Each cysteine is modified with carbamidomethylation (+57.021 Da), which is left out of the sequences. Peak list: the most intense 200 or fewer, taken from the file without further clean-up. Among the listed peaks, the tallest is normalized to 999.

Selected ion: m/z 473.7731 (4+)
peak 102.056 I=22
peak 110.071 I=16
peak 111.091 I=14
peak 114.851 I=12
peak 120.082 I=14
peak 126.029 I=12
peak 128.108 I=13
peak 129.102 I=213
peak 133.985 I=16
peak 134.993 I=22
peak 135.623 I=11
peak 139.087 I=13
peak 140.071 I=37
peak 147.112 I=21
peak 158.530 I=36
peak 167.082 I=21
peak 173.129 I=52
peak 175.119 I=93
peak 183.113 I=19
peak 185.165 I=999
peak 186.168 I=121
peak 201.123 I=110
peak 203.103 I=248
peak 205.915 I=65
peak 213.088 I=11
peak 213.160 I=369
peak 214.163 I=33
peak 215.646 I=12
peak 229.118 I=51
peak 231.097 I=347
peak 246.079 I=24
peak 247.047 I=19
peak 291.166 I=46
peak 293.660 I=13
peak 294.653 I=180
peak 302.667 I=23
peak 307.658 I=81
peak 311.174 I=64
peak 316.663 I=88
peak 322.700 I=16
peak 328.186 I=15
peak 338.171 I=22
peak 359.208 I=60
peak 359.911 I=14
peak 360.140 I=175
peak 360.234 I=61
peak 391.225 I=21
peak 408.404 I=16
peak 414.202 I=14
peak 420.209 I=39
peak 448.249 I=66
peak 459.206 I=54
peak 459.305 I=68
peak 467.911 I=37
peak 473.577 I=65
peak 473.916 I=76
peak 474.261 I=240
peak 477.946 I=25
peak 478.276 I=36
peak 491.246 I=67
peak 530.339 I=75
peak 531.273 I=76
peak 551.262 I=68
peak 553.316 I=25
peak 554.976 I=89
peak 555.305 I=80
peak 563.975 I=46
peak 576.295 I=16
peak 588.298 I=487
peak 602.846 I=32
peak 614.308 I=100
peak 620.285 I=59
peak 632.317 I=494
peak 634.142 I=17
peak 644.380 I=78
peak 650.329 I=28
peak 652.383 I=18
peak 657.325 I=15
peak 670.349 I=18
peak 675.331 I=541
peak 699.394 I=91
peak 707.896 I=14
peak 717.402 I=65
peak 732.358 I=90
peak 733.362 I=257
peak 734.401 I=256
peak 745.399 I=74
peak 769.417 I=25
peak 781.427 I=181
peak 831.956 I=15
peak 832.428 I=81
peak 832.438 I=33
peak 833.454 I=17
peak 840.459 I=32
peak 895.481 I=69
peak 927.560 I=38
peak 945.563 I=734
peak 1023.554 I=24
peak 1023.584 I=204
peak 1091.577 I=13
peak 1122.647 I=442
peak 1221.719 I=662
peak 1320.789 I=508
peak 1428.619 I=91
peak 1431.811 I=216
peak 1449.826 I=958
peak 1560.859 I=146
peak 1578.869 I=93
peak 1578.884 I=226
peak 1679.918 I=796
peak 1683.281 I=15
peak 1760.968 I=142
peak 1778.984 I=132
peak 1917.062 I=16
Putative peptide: IVTEEVVVKNHNAVGKR, probability 99%
Calculated monoisotopic mass: 1891.0639 Da | Intensity explained: 57% | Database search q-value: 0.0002 | From protein: Putative transport protein YbjL (ybjL, P60871) | Position in protein: 302-318 | Taxon: Escherichia coli | Measured neutral mass: 1891.063 Da
Peak labels: {"175.119": "y1", "360.234": "y3", "459.305": "y4", "530.339": "y5", "644.380": "y6", "322.700": "y6²⁺", "391.225": "y7²⁺", "895.481": "y8", "448.249": "y8²⁺", "1023.584": "y9", "1122.647": "y10", "1221.719": "y11", "1320.789": "y12", "1449.826": "y13", "1578.869": "y14", "1679.918": "y15", "840.459": "y15²⁺", "1778.984": "y16", "213.160": "b2", "717.402": "b13²⁺", "553.316": "y10-NH3²⁺", "602.846": "y11-NH3²⁺", "652.383": "y12-NH3²⁺", "1431.811": "y13-H2O", "1560.859": "y14-H2O", "781.427": "y14-NH3²⁺", "831.956": "y15-NH3²⁺", "1760.968": "y16-H2O", "185.165": "a2", "173.129": "int(VT-CO)", "183.113": "int(VT-H2O)", "201.123": "int(VT)", "203.103": "int(TE-CO)", "213.088": "int(TE-H2O)", "229.118": "int(EV)", "231.097": "int(TE)", "328.186": "int(EVV)", "360.140": "int(TEE)", "459.206": "int(VTEE)", "102.056": "Imm-E", "110.071": "Imm-H", "186.168": "a2+i", "214.163": "b2+i"}

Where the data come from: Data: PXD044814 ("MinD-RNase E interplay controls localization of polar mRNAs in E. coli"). Taxonomy: Escherichia coli. The peptides result from digestion with trypsin. MS/MS acquired on Q Exactive Plus. Where isotope peaks gave a fragment's charge, it was converted to its singly charged m/z.